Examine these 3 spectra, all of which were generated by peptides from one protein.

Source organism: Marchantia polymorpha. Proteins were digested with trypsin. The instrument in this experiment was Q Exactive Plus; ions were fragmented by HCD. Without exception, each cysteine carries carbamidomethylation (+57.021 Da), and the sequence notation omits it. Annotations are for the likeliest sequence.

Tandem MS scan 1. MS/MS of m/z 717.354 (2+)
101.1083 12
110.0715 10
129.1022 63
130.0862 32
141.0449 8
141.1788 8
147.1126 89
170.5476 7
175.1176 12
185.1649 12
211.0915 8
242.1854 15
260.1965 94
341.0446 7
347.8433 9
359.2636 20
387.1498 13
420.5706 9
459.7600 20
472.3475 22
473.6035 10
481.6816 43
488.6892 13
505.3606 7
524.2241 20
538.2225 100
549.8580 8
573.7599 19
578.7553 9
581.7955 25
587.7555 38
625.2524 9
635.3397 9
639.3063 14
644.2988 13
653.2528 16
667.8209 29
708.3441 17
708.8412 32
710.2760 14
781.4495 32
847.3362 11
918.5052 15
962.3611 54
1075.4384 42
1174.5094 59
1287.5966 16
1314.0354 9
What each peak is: 538.2225: b10 2+, 260.1965: y2, 147.1126: y1, 129.1022: a2, 1174.5094: b11, 962.3611: b9, 481.6816: b9 2+, 1075.4384: b10, 587.7555: b11 2+, 781.4495: y7, 130.0862: y1-NH3, 708.8412: p-NH3 2+, 667.8209: y12 2+, 581.7955: y10 2+, 472.3475: y4, 359.2636: y3, 459.7600: y8 2+, 708.3441: p-H2O 2+, 653.2528: b6, 1287.5966: b12, 242.1854: y2-H2O, 918.5052: y8, 639.3063: y11 2+, 710.2760: b7, 644.2988: b12 2+, 387.1498: b4, 101.1083: K immonium, 847.3362: b8, 110.0715: H immonium, 578.7553: b11-H2O 2+, 625.2524: a6
Sequence: VGDDEHGHDIVLK (99%)

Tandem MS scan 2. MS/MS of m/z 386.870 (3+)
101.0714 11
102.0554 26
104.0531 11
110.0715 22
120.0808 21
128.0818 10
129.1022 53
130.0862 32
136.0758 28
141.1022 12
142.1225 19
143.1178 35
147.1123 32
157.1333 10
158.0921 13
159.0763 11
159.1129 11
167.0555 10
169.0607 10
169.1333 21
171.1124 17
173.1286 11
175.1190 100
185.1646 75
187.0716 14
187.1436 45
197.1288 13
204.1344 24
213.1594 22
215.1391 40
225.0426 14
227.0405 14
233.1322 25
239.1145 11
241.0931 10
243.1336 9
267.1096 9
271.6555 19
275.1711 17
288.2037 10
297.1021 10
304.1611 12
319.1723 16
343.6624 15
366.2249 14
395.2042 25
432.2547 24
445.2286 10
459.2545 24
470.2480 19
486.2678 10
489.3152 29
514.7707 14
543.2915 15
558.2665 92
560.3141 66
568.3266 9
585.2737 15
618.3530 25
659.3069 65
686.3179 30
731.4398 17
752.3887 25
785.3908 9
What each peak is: 175.1190: y1, 686.3179: y6, 233.1322: a2, 110.0715: H immonium, 470.2480: y4, 343.6624: y6 2+, 585.2737: y5, 158.0921: y1-NH3, 197.1288: b2-CH4SO, 104.0531: M immonium, 785.3908: y7
Sequence: M(ox)LIVTDGTHR (99%)

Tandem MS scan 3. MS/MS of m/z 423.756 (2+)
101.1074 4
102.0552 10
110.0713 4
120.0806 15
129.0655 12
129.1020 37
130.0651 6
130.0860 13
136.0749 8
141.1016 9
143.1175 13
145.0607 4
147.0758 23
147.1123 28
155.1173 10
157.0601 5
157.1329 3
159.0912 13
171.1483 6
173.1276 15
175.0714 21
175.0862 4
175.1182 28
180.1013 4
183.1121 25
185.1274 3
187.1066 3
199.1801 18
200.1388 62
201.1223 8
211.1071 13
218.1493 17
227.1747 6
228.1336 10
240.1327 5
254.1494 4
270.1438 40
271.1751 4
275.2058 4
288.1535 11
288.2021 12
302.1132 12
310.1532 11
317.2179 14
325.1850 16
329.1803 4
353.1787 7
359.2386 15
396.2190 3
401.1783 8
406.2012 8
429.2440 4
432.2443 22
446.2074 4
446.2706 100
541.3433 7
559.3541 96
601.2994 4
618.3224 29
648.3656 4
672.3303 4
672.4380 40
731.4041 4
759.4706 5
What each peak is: 446.2706: y4, 559.3541: y5, 270.1438: b3-H2O, 672.4380: y6, 175.1182: y1, 183.1121: internal SL-H2O, 147.0758: a2, 175.0714: b2, 199.1801: internal LL-CO, 173.1276: internal SL-CO, 359.2386: y3, 288.2021: y2, 288.1535: b3, 201.1223: internal SL, 541.3433: y5-H2O, 227.1747: internal LL, 759.4706: y7, 157.0601: b2-H2O, 429.2440: y4-NH3, 271.1751: y2-NH3, 157.1329: internal AI-CO, 185.1274: internal AI
Sequence: SSLLSAIR (99%)
Likely also present: NLWDVAK (2+, m/z 423.23): 147.1123: y1, 218.1493: y2, 228.1336: b2, 317.2179: y3, 432.2443: y4, 618.3224: y5, 731.4041: y6

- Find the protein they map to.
  Carbohydrate kinase PfkB domain-containing protein (AXG93_392s1070, A0A176WQ64).

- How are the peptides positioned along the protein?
  VGDDEHGHDIVLK (184-196), SSLLSAIR (272-279), MLIVTDGTHR (377-386).

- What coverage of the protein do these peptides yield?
  That is 31 of 485 residues, so 6%.